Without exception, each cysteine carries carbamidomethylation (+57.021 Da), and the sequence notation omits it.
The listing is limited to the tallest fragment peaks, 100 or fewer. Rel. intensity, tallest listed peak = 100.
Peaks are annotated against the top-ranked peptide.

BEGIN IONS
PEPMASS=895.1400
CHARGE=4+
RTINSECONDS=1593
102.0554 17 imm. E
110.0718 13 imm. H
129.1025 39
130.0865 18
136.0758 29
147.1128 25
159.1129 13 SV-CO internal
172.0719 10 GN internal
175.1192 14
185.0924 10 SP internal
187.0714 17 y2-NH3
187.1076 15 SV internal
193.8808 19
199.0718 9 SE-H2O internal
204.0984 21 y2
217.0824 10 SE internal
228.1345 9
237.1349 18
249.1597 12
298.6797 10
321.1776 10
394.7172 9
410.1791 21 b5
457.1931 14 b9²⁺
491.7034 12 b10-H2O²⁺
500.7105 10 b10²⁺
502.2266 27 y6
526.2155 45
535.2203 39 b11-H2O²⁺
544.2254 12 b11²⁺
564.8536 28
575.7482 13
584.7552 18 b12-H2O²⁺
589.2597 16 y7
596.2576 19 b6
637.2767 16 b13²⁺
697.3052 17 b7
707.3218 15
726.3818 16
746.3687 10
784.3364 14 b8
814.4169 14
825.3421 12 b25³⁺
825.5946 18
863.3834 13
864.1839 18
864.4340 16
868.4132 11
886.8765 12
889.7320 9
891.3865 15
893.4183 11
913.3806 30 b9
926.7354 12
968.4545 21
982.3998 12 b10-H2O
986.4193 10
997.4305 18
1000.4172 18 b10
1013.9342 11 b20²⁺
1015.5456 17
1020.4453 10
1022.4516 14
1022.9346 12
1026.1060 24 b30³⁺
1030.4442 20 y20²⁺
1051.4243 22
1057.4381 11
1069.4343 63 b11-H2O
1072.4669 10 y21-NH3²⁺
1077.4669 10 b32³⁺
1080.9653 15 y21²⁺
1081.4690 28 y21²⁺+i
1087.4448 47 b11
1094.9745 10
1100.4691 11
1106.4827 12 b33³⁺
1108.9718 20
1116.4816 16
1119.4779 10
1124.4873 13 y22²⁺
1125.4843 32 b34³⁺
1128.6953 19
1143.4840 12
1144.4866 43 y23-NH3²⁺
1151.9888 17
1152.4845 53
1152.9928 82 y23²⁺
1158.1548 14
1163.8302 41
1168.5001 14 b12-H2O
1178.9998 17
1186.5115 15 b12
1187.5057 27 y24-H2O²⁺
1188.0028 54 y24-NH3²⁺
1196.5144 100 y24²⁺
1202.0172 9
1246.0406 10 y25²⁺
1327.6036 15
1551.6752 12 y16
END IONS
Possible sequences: {"GSAGHWTSESSVSGSTGQWHSESGSFRPDSPGSGNA": "99%"}
Modifications: none; Chemical formula: C148H213N47O58; Monoisotopic mass: 3576.5163 Da; Mass error: +4.1 ppm; Share of listed intensity explained: 55%; Cleavages seen: 19 of 35; Protein match: Fibrinogen alpha chain (FGA, P02671); Observed mass: 3576.531 Da

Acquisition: Species sampled: Homo sapiens. Sample details: material: blood plasma; clinical group: obesity; extract: undepleted plasma digest. MS/MS fragmentation: HCD.